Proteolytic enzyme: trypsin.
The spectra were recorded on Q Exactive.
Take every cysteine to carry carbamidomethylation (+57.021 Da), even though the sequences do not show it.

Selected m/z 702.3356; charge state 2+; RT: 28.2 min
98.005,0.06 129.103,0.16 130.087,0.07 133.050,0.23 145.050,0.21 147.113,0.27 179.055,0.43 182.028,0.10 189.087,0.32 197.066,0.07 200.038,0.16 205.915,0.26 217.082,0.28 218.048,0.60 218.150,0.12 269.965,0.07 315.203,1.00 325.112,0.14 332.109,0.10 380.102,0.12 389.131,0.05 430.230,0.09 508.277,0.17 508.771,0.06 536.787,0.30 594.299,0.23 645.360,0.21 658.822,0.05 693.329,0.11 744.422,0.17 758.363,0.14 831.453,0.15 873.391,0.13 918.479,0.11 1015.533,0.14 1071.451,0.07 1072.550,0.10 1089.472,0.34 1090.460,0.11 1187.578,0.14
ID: SEDGPSSVSKDPAK, confident
Chemical formula: C57H94N16O25
Theoretical neutral mass: 1402.6576 Da
Precursor mass error: -0.7 ppm
Share of listed intensity explained: 56%
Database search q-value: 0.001
Specificity: one end was not made by the enzyme
Order not fixed by the main ion series: P5-S6, S9-K10
Peak assignments: 147.113 (y1); 218.150 (y2); 315.203 (y3); 430.230 (y4); 645.360 (y6); 744.422 (y7); 831.453 (y8); 508.277 (y10²⁺); 536.787 (y11²⁺); 594.299 (y12²⁺); 658.822 (y13²⁺); 217.082 (b2); 332.109 (b3); 389.131 (b4); 1089.472 (b11); 129.103 (y1-H2O); 130.087 (y1-NH3); 1071.451 (b11-H2O); 189.087 (a2); 693.329 (p-H2O²⁺)